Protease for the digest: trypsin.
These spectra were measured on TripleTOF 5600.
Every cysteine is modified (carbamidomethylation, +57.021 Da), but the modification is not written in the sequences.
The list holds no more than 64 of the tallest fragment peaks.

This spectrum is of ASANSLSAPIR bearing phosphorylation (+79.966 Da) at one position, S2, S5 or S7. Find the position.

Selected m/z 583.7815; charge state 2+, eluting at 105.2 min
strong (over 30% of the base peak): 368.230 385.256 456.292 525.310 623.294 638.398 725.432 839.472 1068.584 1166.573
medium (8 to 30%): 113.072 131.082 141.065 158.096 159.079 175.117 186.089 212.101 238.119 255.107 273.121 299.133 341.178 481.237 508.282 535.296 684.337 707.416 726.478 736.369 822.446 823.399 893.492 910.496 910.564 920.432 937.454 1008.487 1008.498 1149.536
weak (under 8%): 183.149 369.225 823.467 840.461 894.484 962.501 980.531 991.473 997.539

The signal assigned to y5 at 623.294 and y6 at 736.369 is compatible with S7 and not with S5. b2 at 159.079, y5 at 623.294 and y7 at 823.399 will fit S7 but will not fit S2. The modification is placed on S7, which gives ASANSLS[+79.9663]APIR.

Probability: 0.99
Fragment matches:
| m/z | ion |
|---|---|
| 131.082 | a2 |
| 141.065 | b2-H2O |
| 159.079 | b2 |
| 175.117 | y1 |
| 186.089 | internal-AN |
| 212.101 | b3-H2O |
| 255.107 | internal-SAN-H2O |
| 273.121 | internal-SAN |
| 368.230 | y3-NH3 |
| 385.256 | y3 |
| 456.292 | y4 |
| 525.310 | y5-H3PO4 |
| 623.294 | y5 |
| 638.398 | y6-H3PO4 |
| 684.337 | b8-H3PO4 |
| 725.432 | y7-H3PO4 |
| 736.369 | y6 |
| 823.399 | y7 |
| 839.472 | y8-H3PO4 |
| 894.484 | b10-H3PO4 |
| 910.496 | y9-H3PO4 |
| 920.432 | y8-NH3 |
| 937.454 | y8 |
| 991.473 | y9-NH3 |
| 997.539 | y10-H3PO4 |
| 1008.487 | y9 |